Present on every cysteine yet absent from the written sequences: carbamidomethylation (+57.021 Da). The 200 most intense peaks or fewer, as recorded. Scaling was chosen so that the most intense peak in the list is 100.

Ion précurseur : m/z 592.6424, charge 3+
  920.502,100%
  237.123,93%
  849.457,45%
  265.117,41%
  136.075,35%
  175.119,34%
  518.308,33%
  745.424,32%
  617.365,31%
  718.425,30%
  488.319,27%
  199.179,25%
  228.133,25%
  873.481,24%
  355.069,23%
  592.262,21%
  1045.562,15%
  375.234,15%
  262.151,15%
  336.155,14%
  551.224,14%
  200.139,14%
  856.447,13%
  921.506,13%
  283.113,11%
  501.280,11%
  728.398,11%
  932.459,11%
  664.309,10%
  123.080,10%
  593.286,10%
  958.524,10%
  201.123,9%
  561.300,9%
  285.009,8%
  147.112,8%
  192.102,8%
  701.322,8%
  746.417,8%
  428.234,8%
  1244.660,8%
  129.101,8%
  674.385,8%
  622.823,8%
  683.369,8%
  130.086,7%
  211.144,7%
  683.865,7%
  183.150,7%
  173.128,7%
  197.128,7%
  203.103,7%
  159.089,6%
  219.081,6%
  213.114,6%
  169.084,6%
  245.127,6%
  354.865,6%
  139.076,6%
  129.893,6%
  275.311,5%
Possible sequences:
  LNATEEMLQQELLSR isolated at M+1 (90%)
Modifications: none
Formula: C74H127N21O27S
Calculated mass: 1773.8931 Da
Precursor neutral mass: 1774.905 Da (M+1 peak)
Assignments: 175.119: y1; 262.151: y2; 375.234: y3; 488.319: y4; 617.365: y5; 745.424: y6; 873.481: y7; 228.133: b2; 245.127: y2-NH3; 728.398: y6-NH3; 856.447: y7-NH3; 428.234: y7-H2O++; 200.139: a2

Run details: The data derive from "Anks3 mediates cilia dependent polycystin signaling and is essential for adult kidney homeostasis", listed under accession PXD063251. The sample under study is from Mus musculus. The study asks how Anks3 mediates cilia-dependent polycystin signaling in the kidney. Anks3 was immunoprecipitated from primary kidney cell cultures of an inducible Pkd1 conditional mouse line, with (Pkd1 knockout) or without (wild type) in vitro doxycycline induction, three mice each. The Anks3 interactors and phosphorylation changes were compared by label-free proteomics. Experimental condition: strain: Pkd1 flox/flox; Pax8rtTA; TetOCre; material: primary kidney cell culture; extract: anti-Anks3 immunoprecipitate, 75 kDa gel band. Proteins were digested with trypsin. The instrument was Q Exactive Plus.